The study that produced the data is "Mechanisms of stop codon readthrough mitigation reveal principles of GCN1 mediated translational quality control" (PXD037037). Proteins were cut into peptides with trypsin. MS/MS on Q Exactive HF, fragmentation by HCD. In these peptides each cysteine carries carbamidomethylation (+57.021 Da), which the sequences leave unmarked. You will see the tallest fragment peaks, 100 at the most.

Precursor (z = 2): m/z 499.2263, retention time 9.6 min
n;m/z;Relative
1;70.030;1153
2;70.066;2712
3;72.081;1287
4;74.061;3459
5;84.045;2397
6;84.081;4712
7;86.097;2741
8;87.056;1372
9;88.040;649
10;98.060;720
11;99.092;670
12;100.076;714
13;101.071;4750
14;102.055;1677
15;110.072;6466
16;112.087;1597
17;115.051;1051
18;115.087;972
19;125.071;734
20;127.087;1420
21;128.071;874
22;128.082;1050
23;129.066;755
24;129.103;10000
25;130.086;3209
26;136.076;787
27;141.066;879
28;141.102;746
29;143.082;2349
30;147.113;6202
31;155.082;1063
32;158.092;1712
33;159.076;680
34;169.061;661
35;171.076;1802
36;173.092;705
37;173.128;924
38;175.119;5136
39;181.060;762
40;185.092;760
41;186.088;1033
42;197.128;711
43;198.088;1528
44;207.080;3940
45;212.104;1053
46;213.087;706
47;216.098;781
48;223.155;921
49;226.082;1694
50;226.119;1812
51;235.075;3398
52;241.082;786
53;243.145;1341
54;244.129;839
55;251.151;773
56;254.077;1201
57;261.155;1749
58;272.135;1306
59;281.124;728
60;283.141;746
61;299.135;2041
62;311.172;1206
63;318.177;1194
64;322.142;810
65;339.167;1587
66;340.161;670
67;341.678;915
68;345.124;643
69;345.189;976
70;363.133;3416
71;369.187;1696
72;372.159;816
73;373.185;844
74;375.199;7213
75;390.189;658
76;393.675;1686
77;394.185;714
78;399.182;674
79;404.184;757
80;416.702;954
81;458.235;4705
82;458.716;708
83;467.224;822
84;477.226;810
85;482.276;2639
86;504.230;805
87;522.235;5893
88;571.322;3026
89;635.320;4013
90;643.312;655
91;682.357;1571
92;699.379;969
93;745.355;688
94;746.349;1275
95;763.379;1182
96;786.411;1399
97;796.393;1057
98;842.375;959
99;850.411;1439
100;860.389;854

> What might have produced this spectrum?
M[Oxidation]SQIM[Oxidation]GGNK, probability 0.99

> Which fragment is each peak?
84.045 -> Imm-Q-17, 84.081 -> Imm-K-17, 86.097 -> Imm-L/I, 87.056 -> Imm-N, 101.071 -> Imm-Q, 129.103 -> y1-18, 130.086 -> y1-17, 147.113 -> y1, 171.076 -> b2-64, 207.080 -> a2, 235.075 -> b2, 243.145 -> y2-18, 244.129 -> y2-17, 261.155 -> y2, 299.135 -> b3-64, 318.177 -> y3, 345.124 -> b3-18, 363.133 -> b3, 375.199 -> y4, 416.702 -> y8-18^2+, 458.235 -> y5-64, 467.224 -> p-64^2+, 522.235 -> y5, 571.322 -> y6-64, 635.320 -> y6, 699.379 -> y7-64, 746.349 -> y7-17, 763.379 -> y7, 786.411 -> y8-64, 850.411 -> y8

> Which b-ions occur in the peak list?
b2 and b3.

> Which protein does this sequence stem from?
Putative serine protease F56F10.1 (F56F10.1, P90893, Caenorhabditis elegans), residues 420 to 428.